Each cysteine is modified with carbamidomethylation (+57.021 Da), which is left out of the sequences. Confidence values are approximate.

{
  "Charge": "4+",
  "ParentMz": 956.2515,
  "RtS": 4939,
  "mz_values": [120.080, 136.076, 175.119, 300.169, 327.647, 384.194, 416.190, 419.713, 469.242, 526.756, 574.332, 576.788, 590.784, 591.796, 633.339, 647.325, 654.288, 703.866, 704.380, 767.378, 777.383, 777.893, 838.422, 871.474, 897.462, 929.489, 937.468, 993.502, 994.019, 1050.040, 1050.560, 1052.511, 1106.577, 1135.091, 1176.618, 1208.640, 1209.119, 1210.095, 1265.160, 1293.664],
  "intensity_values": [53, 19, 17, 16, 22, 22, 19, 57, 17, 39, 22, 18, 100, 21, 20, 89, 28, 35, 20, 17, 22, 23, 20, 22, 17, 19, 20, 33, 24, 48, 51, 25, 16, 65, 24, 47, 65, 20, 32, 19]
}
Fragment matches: 175.119 = y1; 327.647 = b6++; 384.194 = b7++; 416.190 = b4; 419.713 = b8++; 469.242 = b9++; 526.756 = b10++; 574.332 = y6; 590.784 = b11++; 647.325 = b12++; 654.288 = b6; 703.866 = b13++; 767.378 = b7; 777.383 = b14++; 838.422 = b8; 871.474 = y16++; 937.468 = b9; 993.502 = y18++; 1050.040 = y19++; 1052.511 = b10; 1106.577 = y20++; 1135.091 = y21++; 1176.618 = y22-CH4SO++; 1208.640 = y22++; 1265.160 = y23++; 1293.664 = b12
Assignment: SRGDTHLAVDQLIM[Oxidation]GLLEDSQIRDLLNEVGVATAR
Match confidence: 90%
Formula: C161H273N49O56S
Precursor error: +0.7 ppm
Intensity explained: 70%
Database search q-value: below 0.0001
Order not shown by the fragments: S1-D4, T5-H6, E18-D19, S20-V29, G30-A34

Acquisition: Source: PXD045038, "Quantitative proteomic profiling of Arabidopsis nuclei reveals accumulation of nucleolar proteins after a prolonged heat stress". organism=Arabidopsis thaliana. Sample conditions: strain: Col-0; material: seedling nuclei; time: 15-day-old seedlings; medium: MS medium with 1% sucrose; extract: nuclear protein extract. Proteins were digested with trypsin. Spectrometer: Q Exactive Plus.